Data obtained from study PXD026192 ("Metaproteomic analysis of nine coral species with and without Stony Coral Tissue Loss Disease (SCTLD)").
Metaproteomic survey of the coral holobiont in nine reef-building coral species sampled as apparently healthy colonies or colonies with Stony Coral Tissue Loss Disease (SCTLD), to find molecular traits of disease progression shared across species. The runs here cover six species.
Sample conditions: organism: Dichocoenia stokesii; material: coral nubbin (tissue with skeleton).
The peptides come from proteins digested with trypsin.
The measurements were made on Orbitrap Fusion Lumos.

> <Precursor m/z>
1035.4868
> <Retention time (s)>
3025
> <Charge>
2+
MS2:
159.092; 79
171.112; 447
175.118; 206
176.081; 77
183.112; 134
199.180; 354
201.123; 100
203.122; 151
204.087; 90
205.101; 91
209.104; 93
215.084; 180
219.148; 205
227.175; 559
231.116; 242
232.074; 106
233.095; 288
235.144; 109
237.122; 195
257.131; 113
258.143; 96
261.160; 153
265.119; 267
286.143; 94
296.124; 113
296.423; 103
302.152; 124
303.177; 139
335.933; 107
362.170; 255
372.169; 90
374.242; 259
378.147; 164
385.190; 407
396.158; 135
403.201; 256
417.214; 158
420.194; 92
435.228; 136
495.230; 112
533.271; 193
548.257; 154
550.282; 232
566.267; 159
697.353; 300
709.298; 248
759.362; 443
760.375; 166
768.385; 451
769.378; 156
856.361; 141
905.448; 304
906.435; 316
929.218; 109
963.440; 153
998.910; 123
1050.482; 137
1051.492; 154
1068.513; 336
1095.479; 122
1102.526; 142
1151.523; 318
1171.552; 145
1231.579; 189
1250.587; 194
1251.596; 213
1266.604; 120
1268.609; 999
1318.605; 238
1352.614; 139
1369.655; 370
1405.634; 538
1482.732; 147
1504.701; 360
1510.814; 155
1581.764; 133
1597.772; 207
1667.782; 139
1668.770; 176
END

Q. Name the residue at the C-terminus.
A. K = lysine.

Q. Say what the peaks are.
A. b2 = 171.112, y2-NH3 = 258.143, b3 = 302.152, internal YHA = 372.169, internal MTY-H2O = 378.147, b4-H2O = 385.190, internal MTY = 396.158, b4 = 403.201, internal VMTY = 495.230, b5-H2O = 548.257, y5 = 550.282, b5 = 566.267, y6 = 697.353, y7 = 768.385, y8 = 905.448, y9-H2O = 1050.482, y9-NH3 = 1051.492, y9 = 1068.513, y10 = 1231.579, y11 = 1318.605, y12 = 1405.634, y13 = 1504.701, y14 = 1667.782

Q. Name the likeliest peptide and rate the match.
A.
1. AVMTYVSSYYHAFTSSQK	very strong

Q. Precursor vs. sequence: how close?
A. The deviation from the calculated m/z of 1035.4855 is +1.3 ppm.